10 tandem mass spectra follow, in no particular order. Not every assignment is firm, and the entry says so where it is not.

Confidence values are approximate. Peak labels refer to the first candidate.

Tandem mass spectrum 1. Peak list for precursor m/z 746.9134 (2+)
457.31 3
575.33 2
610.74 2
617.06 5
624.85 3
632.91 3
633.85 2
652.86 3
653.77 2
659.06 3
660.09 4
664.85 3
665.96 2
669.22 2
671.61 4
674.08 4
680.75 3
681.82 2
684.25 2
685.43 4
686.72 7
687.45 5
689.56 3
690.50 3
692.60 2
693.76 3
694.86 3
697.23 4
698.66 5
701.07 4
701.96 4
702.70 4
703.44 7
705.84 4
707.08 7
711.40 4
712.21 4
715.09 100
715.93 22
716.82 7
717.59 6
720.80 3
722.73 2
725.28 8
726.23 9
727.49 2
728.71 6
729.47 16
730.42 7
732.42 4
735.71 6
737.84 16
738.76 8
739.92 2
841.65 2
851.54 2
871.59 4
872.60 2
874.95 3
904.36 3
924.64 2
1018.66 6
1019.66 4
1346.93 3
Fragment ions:
737.84 → prec-H2O++
1018.66 → y9
871.59 → y8
1019.66 → y9 isotope
457.31 → b4-H2O
872.60 → y8 isotope
First choice: IM[+15.9949]TIFGTRPEAIK
P(correct): 90%
Runners-up: none in contention

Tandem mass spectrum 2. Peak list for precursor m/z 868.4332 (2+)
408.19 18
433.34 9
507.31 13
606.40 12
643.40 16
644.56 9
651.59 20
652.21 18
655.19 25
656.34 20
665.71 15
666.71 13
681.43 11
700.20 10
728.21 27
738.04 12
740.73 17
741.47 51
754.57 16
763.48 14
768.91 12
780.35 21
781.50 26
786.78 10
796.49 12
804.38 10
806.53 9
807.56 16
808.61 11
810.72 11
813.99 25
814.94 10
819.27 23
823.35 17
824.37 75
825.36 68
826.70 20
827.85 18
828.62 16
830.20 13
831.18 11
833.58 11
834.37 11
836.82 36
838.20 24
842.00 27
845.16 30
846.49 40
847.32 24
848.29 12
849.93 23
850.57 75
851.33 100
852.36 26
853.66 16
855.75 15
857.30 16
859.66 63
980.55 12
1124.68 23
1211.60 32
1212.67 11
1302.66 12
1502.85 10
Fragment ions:
859.66 → prec-H2O++
1211.60 → y12
1124.68 → y11
408.19 → b5-H2O
652.21 → b8-NH3
763.48 → y16++
507.31 → b6-H2O
980.55 → y9
606.40 → y12++
681.43 → y6
1212.67 → y12 isotope
1502.85 → b16
433.34 → y4
First choice: [-17.0265]-QVAGSVSGSGNQTFKASK
P(correct): 99%
Runners-up: none in contention

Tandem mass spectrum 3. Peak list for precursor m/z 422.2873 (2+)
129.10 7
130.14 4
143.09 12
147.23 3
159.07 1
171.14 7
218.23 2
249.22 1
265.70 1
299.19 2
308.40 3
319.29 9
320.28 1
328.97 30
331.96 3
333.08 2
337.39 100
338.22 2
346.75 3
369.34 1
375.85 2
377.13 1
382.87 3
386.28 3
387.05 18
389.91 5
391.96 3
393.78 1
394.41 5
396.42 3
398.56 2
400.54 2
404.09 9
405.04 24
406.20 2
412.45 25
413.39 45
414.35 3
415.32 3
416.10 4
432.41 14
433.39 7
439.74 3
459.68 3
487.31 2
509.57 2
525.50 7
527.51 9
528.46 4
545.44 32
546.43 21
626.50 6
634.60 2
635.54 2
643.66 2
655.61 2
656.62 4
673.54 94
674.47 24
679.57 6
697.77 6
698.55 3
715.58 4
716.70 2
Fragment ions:
337.39 → y6++
673.54 → y6
413.39 → prec-H2O++
545.44 → y5
412.45 → b4
674.47 → y6 isotope
387.05 → y7++
432.41 → y4
143.09 → a2
319.29 → y3
527.51 → y5-H2O
525.50 → b5
171.14 → b2
626.50 → b6
679.57 → b7-H2O
394.41 → b4-H2O
147.23 → y1
218.23 → y2
655.61 → y6-H2O
First choice: AVKLLTAK
P(correct): 99%
Runners-up: none in contention

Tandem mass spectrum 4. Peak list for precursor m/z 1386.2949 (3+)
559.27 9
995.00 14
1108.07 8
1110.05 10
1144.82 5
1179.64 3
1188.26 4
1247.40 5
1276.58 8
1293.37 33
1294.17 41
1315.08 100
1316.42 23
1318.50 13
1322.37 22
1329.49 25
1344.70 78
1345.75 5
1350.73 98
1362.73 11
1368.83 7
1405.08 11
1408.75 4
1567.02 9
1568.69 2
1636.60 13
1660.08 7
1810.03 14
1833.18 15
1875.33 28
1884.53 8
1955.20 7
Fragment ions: nothing assigned
First choice: unidentified

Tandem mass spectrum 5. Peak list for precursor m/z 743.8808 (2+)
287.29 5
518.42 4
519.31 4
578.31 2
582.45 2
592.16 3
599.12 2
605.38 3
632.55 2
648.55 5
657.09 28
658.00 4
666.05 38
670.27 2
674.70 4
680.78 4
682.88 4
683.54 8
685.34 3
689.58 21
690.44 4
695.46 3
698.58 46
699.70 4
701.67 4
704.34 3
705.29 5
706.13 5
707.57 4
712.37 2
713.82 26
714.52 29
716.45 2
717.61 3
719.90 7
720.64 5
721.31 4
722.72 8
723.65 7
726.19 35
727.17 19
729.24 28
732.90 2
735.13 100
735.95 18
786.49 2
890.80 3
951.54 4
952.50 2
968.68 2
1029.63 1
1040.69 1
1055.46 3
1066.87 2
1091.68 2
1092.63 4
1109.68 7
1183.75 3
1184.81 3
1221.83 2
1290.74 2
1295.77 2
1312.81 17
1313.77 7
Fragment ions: nothing assigned
First choice: unknown

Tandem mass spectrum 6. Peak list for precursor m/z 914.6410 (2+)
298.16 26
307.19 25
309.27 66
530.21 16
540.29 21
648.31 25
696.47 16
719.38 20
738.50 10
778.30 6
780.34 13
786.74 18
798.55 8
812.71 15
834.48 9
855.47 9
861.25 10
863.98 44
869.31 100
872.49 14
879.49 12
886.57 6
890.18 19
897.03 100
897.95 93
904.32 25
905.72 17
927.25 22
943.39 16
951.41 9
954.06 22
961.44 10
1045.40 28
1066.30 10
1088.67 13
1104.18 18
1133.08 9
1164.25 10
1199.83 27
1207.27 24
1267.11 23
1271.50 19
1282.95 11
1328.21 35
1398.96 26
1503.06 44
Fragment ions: nothing assigned
First choice: unknown

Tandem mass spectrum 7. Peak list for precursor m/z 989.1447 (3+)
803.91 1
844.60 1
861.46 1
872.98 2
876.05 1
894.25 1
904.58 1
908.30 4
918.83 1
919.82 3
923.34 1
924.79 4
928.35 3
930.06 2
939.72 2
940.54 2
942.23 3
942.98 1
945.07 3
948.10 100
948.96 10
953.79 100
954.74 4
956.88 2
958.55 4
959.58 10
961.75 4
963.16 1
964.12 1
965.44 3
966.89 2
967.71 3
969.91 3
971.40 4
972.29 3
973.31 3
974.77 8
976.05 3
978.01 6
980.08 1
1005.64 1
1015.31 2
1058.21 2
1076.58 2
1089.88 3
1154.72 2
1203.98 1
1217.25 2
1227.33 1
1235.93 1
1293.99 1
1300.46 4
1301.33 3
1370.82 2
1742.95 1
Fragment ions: nothing assigned
First choice: unassigned

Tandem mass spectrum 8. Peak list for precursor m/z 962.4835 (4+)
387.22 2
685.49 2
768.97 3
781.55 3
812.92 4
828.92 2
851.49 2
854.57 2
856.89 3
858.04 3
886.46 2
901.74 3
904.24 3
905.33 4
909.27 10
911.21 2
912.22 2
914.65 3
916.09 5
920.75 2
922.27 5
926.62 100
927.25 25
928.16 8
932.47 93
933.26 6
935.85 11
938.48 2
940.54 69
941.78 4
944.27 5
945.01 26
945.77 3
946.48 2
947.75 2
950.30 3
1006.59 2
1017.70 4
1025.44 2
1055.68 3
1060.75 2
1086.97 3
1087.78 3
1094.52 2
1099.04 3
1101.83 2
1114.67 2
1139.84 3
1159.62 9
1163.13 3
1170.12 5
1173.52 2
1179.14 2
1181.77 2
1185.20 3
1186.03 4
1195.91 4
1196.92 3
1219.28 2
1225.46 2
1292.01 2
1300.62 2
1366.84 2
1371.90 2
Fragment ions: nothing assigned
First choice: no reliable match

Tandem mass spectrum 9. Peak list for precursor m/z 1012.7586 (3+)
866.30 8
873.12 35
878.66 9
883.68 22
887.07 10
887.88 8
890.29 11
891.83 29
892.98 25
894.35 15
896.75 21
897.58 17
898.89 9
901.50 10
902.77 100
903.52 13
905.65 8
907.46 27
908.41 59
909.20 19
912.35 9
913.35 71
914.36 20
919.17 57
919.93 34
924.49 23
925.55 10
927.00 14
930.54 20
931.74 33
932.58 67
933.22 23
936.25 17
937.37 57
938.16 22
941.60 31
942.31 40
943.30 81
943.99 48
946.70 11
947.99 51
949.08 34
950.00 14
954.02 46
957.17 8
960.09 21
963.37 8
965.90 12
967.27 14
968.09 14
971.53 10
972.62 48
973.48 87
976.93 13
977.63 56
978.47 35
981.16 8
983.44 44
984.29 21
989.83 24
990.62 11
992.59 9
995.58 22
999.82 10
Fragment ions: nothing assigned
First choice: none found

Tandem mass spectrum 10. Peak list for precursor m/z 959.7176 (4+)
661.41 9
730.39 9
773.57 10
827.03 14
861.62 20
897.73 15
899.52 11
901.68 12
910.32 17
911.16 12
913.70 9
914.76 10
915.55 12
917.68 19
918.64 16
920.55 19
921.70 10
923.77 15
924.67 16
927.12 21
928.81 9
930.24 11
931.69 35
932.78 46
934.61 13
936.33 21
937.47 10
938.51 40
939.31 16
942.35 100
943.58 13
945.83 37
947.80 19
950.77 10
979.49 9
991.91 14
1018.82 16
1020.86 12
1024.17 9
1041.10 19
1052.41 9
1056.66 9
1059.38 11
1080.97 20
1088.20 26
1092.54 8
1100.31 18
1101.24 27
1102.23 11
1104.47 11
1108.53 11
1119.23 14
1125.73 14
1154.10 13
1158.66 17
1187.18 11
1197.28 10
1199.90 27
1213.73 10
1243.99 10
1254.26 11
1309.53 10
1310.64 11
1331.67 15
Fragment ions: nothing assigned
First choice: none found

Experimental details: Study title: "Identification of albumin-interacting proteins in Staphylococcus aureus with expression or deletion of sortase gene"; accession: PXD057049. Species: Staphylococcus aureus. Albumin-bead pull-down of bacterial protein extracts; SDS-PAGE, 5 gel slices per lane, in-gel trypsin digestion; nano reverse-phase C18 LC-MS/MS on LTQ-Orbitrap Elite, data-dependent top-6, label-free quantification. Cleavage enzyme: trypsin. Acquired on LTQ Orbitrap Elite with CID. Fragment masses are of low resolution, good to about 0.5 m/z.